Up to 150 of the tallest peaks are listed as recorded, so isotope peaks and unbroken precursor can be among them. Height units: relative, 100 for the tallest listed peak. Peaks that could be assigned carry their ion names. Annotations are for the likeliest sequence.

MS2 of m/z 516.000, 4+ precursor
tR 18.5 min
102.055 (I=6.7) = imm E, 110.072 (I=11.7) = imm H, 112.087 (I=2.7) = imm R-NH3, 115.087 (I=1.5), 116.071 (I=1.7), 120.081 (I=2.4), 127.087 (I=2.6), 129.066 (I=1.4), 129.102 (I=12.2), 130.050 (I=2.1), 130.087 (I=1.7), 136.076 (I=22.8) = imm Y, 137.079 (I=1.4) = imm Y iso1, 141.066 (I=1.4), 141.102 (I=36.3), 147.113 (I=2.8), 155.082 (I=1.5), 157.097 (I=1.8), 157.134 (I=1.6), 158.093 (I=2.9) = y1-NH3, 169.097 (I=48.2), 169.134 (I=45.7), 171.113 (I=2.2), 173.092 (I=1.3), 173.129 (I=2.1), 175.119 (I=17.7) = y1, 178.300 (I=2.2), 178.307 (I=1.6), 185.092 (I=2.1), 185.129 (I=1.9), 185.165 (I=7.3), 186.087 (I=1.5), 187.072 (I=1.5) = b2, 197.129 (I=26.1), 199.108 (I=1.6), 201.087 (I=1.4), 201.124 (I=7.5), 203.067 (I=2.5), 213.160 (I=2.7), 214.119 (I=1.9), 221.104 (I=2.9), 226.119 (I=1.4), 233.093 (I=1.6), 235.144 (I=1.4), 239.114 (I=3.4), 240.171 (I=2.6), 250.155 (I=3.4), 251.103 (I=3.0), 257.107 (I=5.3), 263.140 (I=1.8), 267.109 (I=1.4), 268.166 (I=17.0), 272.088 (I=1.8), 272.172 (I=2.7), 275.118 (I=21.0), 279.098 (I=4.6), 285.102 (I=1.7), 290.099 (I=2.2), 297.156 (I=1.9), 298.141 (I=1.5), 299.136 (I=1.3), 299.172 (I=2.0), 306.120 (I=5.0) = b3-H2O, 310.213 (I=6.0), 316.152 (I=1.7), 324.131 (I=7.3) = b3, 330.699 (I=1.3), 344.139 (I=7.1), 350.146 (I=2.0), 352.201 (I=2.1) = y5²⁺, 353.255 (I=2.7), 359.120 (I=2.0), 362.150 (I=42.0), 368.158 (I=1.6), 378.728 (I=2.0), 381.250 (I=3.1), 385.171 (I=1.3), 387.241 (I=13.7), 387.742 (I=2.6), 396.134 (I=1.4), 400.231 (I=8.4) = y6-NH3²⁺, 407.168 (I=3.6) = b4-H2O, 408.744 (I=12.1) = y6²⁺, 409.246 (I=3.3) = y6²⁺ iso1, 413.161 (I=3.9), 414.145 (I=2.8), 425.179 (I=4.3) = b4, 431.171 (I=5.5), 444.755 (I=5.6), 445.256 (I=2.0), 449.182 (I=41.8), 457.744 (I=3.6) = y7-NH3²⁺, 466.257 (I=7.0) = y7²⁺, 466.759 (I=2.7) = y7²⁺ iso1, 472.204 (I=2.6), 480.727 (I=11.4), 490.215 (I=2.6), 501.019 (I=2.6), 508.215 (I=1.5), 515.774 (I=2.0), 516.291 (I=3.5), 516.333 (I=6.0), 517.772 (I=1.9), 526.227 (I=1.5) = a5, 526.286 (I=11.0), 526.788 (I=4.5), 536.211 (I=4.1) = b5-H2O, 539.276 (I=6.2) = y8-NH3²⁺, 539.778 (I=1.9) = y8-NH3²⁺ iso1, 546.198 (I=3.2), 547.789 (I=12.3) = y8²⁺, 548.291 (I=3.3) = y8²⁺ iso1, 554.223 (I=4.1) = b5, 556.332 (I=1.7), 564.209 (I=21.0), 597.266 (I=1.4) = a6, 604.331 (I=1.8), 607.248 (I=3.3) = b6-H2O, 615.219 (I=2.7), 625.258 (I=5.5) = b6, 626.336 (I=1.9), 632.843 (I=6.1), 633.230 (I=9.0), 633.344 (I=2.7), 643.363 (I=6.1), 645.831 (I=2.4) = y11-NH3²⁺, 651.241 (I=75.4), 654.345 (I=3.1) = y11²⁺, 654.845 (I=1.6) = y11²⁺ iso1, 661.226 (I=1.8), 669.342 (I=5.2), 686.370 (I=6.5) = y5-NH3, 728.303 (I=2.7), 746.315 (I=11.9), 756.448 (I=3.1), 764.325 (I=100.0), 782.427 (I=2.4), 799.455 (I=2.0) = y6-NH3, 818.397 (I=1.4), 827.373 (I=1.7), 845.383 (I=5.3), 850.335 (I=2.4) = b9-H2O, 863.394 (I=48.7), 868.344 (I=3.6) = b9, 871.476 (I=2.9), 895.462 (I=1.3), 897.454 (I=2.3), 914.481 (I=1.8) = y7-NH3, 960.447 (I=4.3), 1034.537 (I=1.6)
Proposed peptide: GEHTEAEGGVYDISNK(carb)RR, probability 85%
Calculated mass: 2059.9671 Da
Share of listed intensity explained: 19%
Backbone bonds with an ion: 12 of 17
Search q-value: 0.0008

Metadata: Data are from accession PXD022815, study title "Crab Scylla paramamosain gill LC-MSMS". Species: Scylla paramamosain. Cleavage enzyme: trypsin. Peptides were fragmented with HCD and the spectra were recorded on Orbitrap Fusion Lumos.